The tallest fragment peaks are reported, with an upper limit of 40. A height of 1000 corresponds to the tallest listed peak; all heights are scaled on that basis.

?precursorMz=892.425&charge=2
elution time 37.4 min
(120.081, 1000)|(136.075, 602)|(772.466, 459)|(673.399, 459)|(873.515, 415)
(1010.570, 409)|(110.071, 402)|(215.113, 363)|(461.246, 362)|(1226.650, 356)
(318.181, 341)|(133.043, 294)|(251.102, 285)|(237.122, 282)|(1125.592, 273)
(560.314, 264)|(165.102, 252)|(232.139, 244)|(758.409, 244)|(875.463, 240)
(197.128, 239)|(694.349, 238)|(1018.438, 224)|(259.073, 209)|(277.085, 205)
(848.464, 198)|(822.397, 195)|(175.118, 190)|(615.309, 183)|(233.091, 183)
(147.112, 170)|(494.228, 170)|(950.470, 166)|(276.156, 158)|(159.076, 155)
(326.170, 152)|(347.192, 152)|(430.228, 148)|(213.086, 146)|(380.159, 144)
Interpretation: YSFC[+57.0215]TDHTVLVQTRG, firm
Mods: carbamidomethylation on C4
Molecular formula: C77H118N22O25S
Share of listed intensity explained: 58%
Protein: Fibronectin (FN1, P02751)
Location: 398-412
Species: Homo sapiens
Neutral mass: 1782.835 Da
Order not shown by the fragments: Y1-S2, F3-C4, Q12-T13, R14-G15
Identified fragments: 110.07 [immonium H]; 120.08 [immonium F]; 133.04 [immonium C(cam)]; 136.08 [immonium Y]; 215.11 [y2-NH3]; 232.14 [y2]; 233.09 [b2-H2O]; 251.10 [b2]; 380.16 [b3-H2O]; 461.25 [y4]; 560.31 [y5]; 673.40 [y6]; 772.47 [y7]; 873.52 [y8]; 1010.57 [y9]; 1125.59 [y10]; 1226.65 [y11]

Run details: Organism of origin: Homo sapiens. Sample conditions: clinical group: histologically normal; time: adult; material: lung; extract: SDS-PAGE gel protein fractionation; method: gel fractionation, LTQ Orbitrap Velos; fraction: 13. These are HCD spectra.